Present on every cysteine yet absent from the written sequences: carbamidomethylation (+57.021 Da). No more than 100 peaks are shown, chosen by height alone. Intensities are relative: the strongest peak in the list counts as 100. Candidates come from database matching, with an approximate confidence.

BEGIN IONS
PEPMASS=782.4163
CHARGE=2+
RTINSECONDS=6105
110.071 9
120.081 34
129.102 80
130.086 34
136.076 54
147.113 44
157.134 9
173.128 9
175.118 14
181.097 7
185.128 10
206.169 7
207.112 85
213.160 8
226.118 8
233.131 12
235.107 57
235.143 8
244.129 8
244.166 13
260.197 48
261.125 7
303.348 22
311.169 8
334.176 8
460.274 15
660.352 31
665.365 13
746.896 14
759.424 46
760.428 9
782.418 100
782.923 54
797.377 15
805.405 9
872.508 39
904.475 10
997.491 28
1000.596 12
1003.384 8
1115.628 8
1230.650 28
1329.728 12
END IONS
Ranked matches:
  AYVDDKLVAEAELK (confidence 99%)
PTMs: none | Calculated monoisotopic mass: 1562.8192 Da | Share of listed intensity explained: 78% | Cleavages seen: 11 of 13 | Residues whose order the peaks leave open: A9-E10, A11-E12
What each peak is:
129.102 y_1-18
130.086 y_1-17
136.076 imm Y
147.113 y_1
207.112 a_2
213.160 int. LV
235.107 b_2
244.129 int. DK
260.197 y_2
334.176 b_3
460.274 y_4
660.352 y_6
665.365 y_12^2+
746.896 y_13^2+
759.424 y_7
760.428 y_7 13C
782.418 prec^2+
782.923 prec^2+ 13C
805.405 b_7
872.508 y_8
904.475 b_8
1000.596 y_9
1115.628 y_10
1230.650 y_11
1329.728 y_12

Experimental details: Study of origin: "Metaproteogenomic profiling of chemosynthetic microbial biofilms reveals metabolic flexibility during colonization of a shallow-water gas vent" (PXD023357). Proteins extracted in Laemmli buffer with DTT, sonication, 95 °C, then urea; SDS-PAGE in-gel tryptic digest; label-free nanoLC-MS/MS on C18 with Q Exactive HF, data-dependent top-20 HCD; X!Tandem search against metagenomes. Recorded for this sample: organism: microbial mat metagenome (Epsilon- and Gammaproteobacteria); material: filamentous microbial biofilm; setting: shallow-water marine gas vent, about 3 m depth; extract: total protein, Laemmli buffer and urea, in-gel trypsin digest; method: label-free nanoLC-MS/MS, C18, Q Exactive HF, data-dependent acquisition. Peptides were generated by digestion with trypsin.